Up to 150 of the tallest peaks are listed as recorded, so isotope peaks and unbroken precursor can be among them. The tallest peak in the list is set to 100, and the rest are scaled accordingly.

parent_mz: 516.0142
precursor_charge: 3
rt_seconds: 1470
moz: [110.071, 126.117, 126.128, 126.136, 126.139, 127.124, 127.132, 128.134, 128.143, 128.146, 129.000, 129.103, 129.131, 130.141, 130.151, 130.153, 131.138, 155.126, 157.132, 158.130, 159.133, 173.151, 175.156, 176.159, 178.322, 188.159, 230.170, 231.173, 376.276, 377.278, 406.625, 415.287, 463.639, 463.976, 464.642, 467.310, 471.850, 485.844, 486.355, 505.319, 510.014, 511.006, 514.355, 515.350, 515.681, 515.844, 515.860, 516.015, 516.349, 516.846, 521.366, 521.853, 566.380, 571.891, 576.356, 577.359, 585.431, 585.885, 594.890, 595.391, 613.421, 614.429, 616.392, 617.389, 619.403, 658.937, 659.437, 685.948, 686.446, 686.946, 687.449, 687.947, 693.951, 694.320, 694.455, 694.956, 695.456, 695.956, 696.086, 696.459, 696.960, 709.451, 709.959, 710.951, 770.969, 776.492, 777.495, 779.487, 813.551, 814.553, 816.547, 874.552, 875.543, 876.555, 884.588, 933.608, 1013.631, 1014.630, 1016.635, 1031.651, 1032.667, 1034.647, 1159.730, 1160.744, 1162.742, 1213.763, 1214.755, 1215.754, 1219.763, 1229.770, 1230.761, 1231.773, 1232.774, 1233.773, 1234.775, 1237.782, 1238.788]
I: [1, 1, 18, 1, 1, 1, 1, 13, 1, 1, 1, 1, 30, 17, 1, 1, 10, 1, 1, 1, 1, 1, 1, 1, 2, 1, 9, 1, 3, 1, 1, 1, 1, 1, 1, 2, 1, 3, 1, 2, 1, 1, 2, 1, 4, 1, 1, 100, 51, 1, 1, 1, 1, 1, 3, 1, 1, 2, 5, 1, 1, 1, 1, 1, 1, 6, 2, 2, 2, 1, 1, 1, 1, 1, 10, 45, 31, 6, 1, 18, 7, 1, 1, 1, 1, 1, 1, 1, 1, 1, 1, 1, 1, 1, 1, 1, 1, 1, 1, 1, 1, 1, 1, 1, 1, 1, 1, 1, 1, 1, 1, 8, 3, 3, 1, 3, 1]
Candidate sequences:
1. K(+229.16)GVVK(+229.16)AEK(+229.16) 75%
2. (+229.16)-KGVVK(+229.16)AEK(+229.16) 20%
Positional isomers that this scan does not fully resolve.
Fragment assignments (first sequence): reporter = 126.117; reporter = 126.128; reporter = 126.136; reporter = 127.124; reporter = 127.132; reporter = 128.134; reporter = 129.131; reporter = 130.141; reporter = 131.138; intact tag = 230.170; intact tag isotope = 231.173; y(1) = 376.276; y(1) isotope = 377.278; b(2) = 415.287; y(4)++ = 467.310; b(5)++ = 485.844; y(2) = 505.319; prec-H2O+++ = 510.014; b(3) = 514.355; prec+++ = 516.015; prec+++ isotope = 516.349; b(6)++ = 521.366; y(6)++ = 566.380; y(3) = 576.356; y(3) isotope = 577.359; a(4) = 585.431; b(7)++ = 585.885; y(7)++ = 594.890; y(7)++ isotope = 595.391; b(4) = 613.421; b(4) isotope = 614.429; y(4) = 933.608

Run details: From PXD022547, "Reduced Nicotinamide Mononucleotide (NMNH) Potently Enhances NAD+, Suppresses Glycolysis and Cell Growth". Species of origin: Homo sapiens. Recorded for this sample: material: cultured cells. Protease used: trypsin. Instrument used: Orbitrap Fusion Lumos. Fragmentation used: HCD.